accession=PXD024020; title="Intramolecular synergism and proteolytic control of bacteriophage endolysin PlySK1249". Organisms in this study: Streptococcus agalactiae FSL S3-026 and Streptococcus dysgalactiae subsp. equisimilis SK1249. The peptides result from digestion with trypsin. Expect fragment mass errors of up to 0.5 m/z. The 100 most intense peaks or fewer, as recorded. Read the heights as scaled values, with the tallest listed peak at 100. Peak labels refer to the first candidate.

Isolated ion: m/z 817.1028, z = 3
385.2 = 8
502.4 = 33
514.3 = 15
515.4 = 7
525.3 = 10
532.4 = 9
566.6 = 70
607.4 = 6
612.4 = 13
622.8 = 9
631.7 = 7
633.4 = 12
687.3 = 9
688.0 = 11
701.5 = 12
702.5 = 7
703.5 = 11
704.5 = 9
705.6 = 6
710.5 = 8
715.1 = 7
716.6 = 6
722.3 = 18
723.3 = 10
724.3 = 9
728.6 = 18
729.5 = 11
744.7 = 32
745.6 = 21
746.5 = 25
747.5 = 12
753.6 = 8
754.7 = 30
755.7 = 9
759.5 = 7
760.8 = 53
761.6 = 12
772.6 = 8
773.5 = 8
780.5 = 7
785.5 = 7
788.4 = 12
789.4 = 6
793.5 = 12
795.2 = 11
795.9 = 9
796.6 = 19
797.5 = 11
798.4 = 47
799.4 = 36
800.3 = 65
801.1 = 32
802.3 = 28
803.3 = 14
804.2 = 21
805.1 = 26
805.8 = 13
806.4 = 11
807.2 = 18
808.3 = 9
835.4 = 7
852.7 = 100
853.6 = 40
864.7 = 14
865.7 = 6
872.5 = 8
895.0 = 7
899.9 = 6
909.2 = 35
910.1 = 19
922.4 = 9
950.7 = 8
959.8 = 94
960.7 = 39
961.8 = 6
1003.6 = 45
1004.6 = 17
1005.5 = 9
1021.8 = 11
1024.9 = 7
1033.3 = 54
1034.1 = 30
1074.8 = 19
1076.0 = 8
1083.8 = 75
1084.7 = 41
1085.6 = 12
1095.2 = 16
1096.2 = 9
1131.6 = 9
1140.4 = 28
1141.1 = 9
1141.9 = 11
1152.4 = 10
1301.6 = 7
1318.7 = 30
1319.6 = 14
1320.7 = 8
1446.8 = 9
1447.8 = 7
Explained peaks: 607.4 (y5), 722.3 (y6 +D), 835.4 (y7 +L), 1003.6 (y9 +PA), 502.4 (y9++), 1131.6 (y10 +K), 566.6 (y10++), 622.8 (y11++ +I), 687.3 (y12++ +E), 744.7 (y13++ +D), 852.7 (y15++ +SQ), 909.2 (y16++ +I), 959.8 (y17++ +T), 1033.3 (y18++ +F), 1083.8 (y19++ +T), 1140.4 (y20++ +I), 760.8 (y20+++), 798.4 (y21+++ +I), 385.2 (b4), 532.4 (b5 +F), 633.4 (b6 +T), 746.5 (b7 +I), 1318.7 (b12), 1446.8 (b13 +K), 772.6 (b14++ +P), 864.7 (b16++ +AL), 1021.8 (b19++ +DQA), 1095.2 (b20++ +F), 1152.4 (b21++ +N), 950.7 (y17-H2O++), 514.3 (b5-H2O), 728.6 (b7-H2O), 1301.6 (b12-NH3), 715.1 (b13-H2O++), 515.4 (b5-H2O M+1), 723.3 (y6 M+1), 729.5 (b7-H2O M+1), 747.5 (b7 M+1), 1004.6 (y9 M+1), 1319.6 (b12 M+1), 1447.8 (b13 M+1)
Assignment: GIITFTISQDEIKPALDQAFNK
Posterior probability: 99%
Other possibilities: none found
Error: -1.4 ppm | Backbone bonds with an ion: 19 of 21 | Protein match: Trigger factor (tig, Q8E7Q0) | Protein's organism: Streptococcus agalactiae | Measured neutral mass: 2448.287 Da